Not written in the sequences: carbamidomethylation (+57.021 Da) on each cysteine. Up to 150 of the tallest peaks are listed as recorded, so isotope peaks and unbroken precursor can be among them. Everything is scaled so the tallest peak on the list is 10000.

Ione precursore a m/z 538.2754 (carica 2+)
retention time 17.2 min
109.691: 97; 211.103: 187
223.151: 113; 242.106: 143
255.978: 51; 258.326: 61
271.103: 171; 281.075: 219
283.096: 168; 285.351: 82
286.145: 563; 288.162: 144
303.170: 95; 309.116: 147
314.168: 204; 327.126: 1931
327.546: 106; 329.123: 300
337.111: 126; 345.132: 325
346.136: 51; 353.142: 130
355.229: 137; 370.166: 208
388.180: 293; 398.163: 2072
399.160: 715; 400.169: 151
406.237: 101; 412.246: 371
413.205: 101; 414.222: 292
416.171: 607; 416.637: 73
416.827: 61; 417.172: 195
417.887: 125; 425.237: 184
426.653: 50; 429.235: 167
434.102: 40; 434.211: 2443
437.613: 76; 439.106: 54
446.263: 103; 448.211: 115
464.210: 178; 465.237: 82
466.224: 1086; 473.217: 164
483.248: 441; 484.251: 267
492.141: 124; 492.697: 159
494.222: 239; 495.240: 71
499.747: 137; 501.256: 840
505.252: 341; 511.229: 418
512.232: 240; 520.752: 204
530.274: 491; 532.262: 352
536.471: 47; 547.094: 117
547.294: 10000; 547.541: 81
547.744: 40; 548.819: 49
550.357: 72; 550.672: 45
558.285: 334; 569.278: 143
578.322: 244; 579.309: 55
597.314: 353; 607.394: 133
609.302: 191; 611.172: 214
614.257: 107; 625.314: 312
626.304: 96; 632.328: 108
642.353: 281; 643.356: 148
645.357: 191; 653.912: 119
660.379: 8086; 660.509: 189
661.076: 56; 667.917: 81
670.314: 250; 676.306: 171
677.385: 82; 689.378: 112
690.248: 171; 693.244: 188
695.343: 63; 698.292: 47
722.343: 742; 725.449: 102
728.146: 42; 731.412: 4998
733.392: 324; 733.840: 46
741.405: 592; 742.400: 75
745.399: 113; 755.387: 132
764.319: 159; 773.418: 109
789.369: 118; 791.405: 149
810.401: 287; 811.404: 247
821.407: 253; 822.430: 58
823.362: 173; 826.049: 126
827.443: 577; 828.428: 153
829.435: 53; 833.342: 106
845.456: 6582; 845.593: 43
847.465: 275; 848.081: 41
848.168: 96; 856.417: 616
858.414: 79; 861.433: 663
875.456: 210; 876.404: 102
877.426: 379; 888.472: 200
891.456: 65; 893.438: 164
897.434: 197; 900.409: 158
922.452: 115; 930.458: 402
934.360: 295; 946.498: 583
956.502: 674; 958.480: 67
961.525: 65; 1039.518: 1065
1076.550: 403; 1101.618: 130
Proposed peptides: {"ETNAILMQR": "99%"}
PTMs: none
Mass error: -12.0 ppm
Intensity explained: 60%
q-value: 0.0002
From protein: 40S ribosomal protein S4 (PDIGIT_LOCUS10847, A0A9W4XXG3)
Species: Periconia digitata
Measured neutral mass: 1074.536 Da
Order not shown by the fragments: Q8-R9
Interpreted peaks:
- 286.145: y2-NH3+
- 303.170: y2+
- 327.126: b3-H2O+
- 345.132: b3+
- 346.136: b3+ M+1
- 388.180: a4+
- 398.163: b4-H2O+
- 412.246: internal NAIL
- 416.171: b4+
- 417.172: b4+ M+1
- 434.211: y3+
- 465.237: y8-NH3++
- 547.294: y4+
- 625.314: b6-NH3+
- 660.379: y5+
- 731.412: y6+
- 828.428: y7-NH3+
- 829.435: y7-NH3+ M+1
- 845.456: y7+
- 946.498: y8+

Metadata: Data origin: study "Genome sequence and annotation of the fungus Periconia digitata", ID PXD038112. Species: Periconia digitata. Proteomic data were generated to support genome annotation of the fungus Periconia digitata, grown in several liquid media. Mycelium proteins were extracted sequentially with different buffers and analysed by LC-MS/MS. The protease used was trypsin. What were the spectra measured on? timsTOF Pro.